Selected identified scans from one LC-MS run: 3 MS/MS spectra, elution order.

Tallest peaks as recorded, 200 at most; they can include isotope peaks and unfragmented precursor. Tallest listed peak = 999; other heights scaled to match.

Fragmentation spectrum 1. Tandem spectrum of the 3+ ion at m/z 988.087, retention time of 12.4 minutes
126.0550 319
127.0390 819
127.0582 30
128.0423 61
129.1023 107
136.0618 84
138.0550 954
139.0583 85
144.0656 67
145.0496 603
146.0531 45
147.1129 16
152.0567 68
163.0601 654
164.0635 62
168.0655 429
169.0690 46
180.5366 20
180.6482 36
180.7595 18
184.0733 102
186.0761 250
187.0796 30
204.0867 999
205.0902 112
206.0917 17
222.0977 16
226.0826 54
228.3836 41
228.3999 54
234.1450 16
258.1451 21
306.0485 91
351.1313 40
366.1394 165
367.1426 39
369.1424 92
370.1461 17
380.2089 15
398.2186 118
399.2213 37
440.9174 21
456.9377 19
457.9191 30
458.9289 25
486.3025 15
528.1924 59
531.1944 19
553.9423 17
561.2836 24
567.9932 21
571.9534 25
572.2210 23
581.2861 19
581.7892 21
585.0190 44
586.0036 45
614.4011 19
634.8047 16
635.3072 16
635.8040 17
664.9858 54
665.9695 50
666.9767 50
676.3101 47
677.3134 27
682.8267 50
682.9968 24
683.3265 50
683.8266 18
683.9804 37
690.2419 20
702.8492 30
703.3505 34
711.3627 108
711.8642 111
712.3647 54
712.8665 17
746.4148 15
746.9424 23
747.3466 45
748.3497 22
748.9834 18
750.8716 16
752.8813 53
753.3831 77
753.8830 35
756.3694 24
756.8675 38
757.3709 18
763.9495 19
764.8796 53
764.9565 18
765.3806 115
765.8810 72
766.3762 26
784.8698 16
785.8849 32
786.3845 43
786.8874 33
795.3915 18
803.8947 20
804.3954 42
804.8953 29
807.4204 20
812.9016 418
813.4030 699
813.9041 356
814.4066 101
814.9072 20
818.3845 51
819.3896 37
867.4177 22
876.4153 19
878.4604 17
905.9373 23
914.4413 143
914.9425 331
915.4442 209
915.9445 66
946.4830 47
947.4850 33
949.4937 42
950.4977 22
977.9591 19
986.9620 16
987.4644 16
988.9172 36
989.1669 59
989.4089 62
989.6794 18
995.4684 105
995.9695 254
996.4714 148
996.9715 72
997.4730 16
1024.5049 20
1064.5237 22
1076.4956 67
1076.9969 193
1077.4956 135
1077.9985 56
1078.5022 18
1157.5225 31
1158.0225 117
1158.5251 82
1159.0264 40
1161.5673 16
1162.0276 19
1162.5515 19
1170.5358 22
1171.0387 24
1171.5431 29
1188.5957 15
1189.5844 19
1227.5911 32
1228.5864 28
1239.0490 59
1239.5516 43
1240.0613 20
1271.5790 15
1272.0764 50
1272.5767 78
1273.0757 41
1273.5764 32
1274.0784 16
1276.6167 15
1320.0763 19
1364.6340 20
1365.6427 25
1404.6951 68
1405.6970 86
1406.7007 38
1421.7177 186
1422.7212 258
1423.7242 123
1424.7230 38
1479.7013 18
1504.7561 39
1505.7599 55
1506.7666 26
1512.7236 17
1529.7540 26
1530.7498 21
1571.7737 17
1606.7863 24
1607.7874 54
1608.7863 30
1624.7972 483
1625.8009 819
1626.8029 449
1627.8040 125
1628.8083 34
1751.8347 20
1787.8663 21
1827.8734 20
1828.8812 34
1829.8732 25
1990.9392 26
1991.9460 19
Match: LFHYDAAKN(+1540.53)QSK (probable, 90%)
Peak labels: 129.1023 -> y1-H2O; 138.0550 -> oxonium HexNAc fragment; 139.0583 -> oxonium HexNAc fragment 13C; 144.0656 -> oxonium HexNAc fragment; 168.0655 -> oxonium HexNAc-2H2O; 169.0690 -> oxonium HexNAc-2H2O 13C; 186.0761 -> oxonium HexNAc-H2O; 187.0796 -> oxonium HexNAc-H2O 13C; 204.0867 -> oxonium HexNAc; 205.0902 -> oxonium HexNAc 13C; 206.0917 -> oxonium HexNAc 13C2; 366.1394 -> oxonium HexHexNAc; 367.1426 -> oxonium HexHexNAc 13C; 398.2186 -> b3; 399.2213 -> b3 13C; 528.1924 -> oxonium Hex2HexNAc; 561.2836 -> b4; 676.3101 -> b5; 677.3134 -> b5 13C; 711.3627 -> Y0^2; 711.8642 -> Y0^2 13C; 712.3647 -> Y0^2 13C2; 712.8665 -> Y0^2 13C3; 747.3466 -> b6; 748.3497 -> b6 13C; 812.9016 -> Y1^2; 813.4030 -> Y1^2 13C; 813.9041 -> Y1^2 13C2; 814.4066 -> Y1^2 13C3; 818.3845 -> b7; 819.3896 -> b7 13C; 914.4413 -> Y2^2; 946.4830 -> b8; 947.4850 -> b8 13C; 995.4684 -> Y3^2; 1024.5049 -> y9; 1076.4956 -> Y4^2; 1157.5225 -> Y5^2; 1421.7177 -> Y0; 1422.7212 -> Y0 13C; 1423.7242 -> Y0 13C2; 1424.7230 -> Y0 13C3; 1624.7972 -> Y1; 1625.8009 -> Y1 13C; 1626.8029 -> Y1 13C2; 1627.8040 -> Y1 13C3; 1827.8734 -> Y2; 1828.8812 -> Y2 13C; 1829.8732 -> Y2 13C2

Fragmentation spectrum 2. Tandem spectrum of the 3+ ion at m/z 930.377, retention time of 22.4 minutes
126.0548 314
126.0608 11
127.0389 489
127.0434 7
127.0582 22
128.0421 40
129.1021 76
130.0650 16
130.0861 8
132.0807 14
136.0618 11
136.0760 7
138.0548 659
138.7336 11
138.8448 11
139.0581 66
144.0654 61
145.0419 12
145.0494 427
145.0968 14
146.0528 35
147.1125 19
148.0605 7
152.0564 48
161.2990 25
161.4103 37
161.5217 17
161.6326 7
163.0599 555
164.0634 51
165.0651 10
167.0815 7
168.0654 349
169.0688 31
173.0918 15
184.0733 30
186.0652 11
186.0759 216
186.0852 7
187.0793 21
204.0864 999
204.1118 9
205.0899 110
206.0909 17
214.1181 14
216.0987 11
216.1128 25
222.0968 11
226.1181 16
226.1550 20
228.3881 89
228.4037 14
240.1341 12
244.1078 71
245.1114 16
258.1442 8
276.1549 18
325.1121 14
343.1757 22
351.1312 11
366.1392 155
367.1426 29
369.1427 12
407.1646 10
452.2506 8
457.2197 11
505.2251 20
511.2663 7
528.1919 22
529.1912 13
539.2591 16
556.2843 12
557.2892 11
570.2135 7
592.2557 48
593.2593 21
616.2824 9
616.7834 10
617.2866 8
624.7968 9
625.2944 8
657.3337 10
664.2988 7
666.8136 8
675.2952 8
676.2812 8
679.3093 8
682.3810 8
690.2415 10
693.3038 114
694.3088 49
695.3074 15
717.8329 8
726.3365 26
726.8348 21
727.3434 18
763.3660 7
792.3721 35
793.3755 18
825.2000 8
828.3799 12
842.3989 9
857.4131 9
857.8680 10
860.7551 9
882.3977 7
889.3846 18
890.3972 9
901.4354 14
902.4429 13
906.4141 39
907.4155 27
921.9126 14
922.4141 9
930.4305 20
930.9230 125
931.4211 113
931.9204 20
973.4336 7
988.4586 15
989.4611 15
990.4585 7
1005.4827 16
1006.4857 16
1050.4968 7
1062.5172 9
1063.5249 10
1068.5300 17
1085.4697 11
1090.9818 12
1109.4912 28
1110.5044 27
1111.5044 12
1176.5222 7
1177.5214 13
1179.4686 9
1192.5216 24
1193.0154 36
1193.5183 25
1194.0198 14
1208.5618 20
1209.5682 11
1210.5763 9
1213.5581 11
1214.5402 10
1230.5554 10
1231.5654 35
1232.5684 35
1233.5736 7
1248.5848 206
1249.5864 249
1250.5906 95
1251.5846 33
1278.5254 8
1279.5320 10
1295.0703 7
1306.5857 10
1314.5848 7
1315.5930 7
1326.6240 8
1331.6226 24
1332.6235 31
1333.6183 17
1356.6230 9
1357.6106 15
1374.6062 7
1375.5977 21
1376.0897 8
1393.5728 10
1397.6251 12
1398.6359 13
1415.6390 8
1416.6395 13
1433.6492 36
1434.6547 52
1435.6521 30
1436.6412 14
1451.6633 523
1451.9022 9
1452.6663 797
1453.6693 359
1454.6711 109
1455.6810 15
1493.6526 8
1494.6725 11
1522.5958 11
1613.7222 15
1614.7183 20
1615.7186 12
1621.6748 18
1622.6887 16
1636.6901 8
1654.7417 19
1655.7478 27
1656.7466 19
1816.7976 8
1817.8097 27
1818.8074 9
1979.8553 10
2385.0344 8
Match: GWVN(+1540.53)VTSNDEK (probable, 90%)
Peak labels: 129.1021 -> y1-H2O; 138.0548 -> oxonium HexNAc fragment; 139.0581 -> oxonium HexNAc fragment 13C; 144.0654 -> oxonium HexNAc fragment; 147.1125 -> y1; 168.0654 -> oxonium HexNAc-2H2O; 169.0688 -> oxonium HexNAc-2H2O 13C; 186.0759 -> oxonium HexNAc-H2O; 187.0793 -> oxonium HexNAc-H2O 13C; 204.0864 -> oxonium HexNAc; 205.0899 -> oxonium HexNAc 13C; 206.0909 -> oxonium HexNAc 13C2; 214.1181 -> internal VN; 216.1128 -> a2; 244.1078 -> b2; 245.1114 -> b2 13C; 258.1442 -> y2-H2O; 276.1549 -> y2; 343.1757 -> b3; 366.1392 -> oxonium HexHexNAc; 367.1426 -> oxonium HexHexNAc 13C; 457.2197 -> b4; 505.2251 -> y4; 528.1919 -> oxonium Hex2HexNAc; 529.1912 -> oxonium Hex2HexNAc 13C; 539.2591 -> b5-NH3; 556.2843 -> b5; 592.2557 -> y5; 593.2593 -> y5 13C; 693.3038 -> y6; 694.3088 -> y6 13C; 695.3074 -> y6 13C2; 726.3365 -> Y1^2; 726.8348 -> Y1^2 13C; 792.3721 -> y7; 793.3755 -> y7 13C; 889.3846 -> y8-NH3; 906.4141 -> y8; 907.4155 -> y8 13C; 988.4586 -> y9-NH3; 989.4611 -> y9-NH3 13C; 990.4585 -> y9-NH3 13C2; 1005.4827 -> y9; 1006.4857 -> y9 13C; 1248.5848 -> Y0; 1249.5864 -> Y0 13C; 1250.5906 -> Y0 13C2; 1251.5846 -> Y0 13C3; 1451.6633 -> Y1; 1452.6663 -> Y1 13C; 1453.6693 -> Y1 13C2; 1454.6711 -> Y1 13C3; 1654.7417 -> Y2; 1655.7478 -> Y2 13C; 1656.7466 -> Y2 13C2

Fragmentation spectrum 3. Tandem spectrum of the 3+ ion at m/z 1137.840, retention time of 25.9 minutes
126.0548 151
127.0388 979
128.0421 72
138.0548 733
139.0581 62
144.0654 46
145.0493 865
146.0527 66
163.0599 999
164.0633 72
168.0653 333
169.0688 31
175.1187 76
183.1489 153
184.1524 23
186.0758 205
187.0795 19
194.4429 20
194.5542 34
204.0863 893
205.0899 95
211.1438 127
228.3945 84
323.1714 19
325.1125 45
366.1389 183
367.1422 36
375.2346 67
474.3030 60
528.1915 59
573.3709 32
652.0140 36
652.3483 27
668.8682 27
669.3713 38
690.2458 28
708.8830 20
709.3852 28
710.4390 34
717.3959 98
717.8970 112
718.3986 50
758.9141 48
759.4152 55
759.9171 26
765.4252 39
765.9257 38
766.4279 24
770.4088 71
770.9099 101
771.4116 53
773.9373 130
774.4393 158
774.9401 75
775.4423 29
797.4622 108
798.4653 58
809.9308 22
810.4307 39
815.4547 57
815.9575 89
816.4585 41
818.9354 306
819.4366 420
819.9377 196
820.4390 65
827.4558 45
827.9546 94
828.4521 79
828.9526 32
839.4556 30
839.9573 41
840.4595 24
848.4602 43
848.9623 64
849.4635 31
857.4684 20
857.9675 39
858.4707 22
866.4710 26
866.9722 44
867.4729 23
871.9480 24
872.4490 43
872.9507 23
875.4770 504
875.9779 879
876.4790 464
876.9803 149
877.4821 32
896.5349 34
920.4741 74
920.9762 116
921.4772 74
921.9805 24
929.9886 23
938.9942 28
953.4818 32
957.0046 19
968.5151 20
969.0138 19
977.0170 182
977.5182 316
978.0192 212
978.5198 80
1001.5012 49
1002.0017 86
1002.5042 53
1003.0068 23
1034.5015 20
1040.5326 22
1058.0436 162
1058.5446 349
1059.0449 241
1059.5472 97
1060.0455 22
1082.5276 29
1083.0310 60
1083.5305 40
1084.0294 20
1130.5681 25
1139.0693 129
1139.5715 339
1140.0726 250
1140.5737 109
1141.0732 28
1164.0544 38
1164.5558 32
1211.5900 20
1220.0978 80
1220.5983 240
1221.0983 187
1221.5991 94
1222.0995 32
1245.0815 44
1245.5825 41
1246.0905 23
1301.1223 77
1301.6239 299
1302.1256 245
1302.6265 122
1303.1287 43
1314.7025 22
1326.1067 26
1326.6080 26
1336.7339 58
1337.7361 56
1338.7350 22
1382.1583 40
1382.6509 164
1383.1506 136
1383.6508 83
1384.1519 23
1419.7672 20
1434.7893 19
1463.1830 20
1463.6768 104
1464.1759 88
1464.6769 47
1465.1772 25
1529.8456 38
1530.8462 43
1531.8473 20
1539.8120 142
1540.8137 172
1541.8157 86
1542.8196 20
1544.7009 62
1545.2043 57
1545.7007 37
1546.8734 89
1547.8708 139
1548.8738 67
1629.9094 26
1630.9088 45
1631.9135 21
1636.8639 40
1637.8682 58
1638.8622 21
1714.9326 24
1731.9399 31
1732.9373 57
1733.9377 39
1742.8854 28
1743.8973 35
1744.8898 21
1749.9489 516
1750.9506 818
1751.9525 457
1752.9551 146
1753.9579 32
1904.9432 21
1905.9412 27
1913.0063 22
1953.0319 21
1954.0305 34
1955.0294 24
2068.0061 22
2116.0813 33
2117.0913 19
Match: IPPQTN(+1864.63)VSHVVTVR (probable, 90%)
Peak labels: 138.0548 -> oxonium HexNAc fragment; 139.0581 -> oxonium HexNAc fragment 13C; 144.0654 -> oxonium HexNAc fragment; 168.0653 -> oxonium HexNAc-2H2O; 169.0688 -> oxonium HexNAc-2H2O 13C; 175.1187 -> y1; 183.1489 -> a2; 184.1524 -> a2 13C; 186.0758 -> oxonium HexNAc-H2O; 187.0795 -> oxonium HexNAc-H2O 13C; 204.0863 -> oxonium HexNAc; 205.0899 -> oxonium HexNAc 13C; 211.1438 -> b2; 323.1714 -> internal PPQ; 366.1389 -> oxonium HexHexNAc; 367.1422 -> oxonium HexHexNAc 13C; 375.2346 -> y3; 474.3030 -> y4; 528.1915 -> oxonium Hex2HexNAc; 573.3709 -> y5; 668.8682 -> y12^2; 669.3713 -> y12^2 13C; 717.3959 -> y13^2; 717.8970 -> y13^2 13C; 718.3986 -> y13^2 13C2; 773.9373 -> Y0^2; 774.4393 -> Y0^2 13C; 774.9401 -> Y0^2 13C2; 775.4423 -> Y0^2 13C3; 797.4622 -> y7; 798.4653 -> y7 13C; 819.4366 -> b8-H2O; 820.4390 -> b8-H2O 13C; 875.4770 -> Y1^2; 875.9779 -> Y1^2 13C; 876.4790 -> Y1^2 13C2; 876.9803 -> Y1^2 13C3; 896.5349 -> y8; 977.0170 -> Y2^2; 977.5182 -> Y2^2 13C; 978.0192 -> Y2^2 13C2; 978.5198 -> Y2^2 13C3; 1058.0436 -> Y3^2; 1058.5446 -> Y3^2 13C; 1059.0449 -> Y3^2 13C2; 1059.5472 -> Y3^2 13C3; 1220.0978 -> Y5^2; 1336.7339 -> y12; 1337.7361 -> y12 13C; 1338.7350 -> y12 13C2; 1546.8734 -> Y0; 1547.8708 -> Y0 13C; 1548.8738 -> Y0 13C2; 1749.9489 -> Y1; 1750.9506 -> Y1 13C; 1751.9525 -> Y1 13C2; 1752.9551 -> Y1 13C3

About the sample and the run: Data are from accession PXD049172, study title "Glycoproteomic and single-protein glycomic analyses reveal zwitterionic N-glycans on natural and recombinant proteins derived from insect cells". Species in the dataset: Spodoptera frugiperda and Trichoplusia ni. Digestion enzyme: trypsin. Mass spectrometer: Orbitrap Exploris 480.